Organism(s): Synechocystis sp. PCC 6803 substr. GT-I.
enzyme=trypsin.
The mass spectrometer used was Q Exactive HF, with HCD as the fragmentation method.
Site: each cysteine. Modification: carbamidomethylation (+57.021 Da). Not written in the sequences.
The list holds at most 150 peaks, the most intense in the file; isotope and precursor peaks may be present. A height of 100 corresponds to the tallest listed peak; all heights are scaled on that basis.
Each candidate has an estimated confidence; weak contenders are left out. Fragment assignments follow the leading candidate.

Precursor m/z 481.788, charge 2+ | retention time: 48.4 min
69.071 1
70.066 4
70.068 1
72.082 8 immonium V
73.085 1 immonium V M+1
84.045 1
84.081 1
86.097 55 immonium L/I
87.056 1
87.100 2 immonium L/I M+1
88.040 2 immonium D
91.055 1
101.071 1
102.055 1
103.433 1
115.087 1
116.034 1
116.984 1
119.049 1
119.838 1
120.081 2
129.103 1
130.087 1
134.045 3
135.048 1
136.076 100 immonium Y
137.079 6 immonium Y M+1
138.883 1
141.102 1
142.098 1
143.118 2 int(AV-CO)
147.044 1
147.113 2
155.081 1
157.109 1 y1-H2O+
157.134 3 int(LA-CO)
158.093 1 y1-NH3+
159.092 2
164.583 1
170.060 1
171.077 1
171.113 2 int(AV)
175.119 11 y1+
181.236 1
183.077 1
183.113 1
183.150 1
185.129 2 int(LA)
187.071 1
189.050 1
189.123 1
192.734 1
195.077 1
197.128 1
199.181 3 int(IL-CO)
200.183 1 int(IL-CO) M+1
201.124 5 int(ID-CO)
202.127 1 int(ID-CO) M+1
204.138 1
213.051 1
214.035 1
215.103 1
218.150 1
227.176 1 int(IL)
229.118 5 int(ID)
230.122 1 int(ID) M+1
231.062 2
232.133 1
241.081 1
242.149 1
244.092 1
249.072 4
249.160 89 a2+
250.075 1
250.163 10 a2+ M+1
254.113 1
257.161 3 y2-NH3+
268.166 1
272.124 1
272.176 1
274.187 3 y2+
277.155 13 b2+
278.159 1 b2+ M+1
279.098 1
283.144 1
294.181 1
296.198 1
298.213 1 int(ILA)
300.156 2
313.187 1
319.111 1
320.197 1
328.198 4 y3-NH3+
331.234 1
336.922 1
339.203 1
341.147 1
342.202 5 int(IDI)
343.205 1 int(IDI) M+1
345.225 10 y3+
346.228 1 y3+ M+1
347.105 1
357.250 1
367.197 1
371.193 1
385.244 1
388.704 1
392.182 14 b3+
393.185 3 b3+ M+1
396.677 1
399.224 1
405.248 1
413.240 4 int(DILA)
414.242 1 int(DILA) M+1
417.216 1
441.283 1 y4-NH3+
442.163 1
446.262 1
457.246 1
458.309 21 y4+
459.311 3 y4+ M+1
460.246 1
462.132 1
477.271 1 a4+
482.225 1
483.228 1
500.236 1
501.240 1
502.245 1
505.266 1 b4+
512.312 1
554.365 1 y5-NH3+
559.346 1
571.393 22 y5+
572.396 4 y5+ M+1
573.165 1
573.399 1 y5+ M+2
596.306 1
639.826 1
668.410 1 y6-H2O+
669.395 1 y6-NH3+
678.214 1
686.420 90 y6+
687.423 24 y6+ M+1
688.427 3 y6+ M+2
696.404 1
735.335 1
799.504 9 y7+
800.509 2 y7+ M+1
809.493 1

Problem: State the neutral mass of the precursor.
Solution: (m/z − 1.00728) × 2 = 961.561 Da.

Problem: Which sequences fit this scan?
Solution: {"YIDILAVR": 0.99}

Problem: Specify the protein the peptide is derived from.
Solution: Ornithine carbamoyltransferase (argF, Q55497), residues 97 to 104.

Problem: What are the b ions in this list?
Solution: b2, b3 and b4.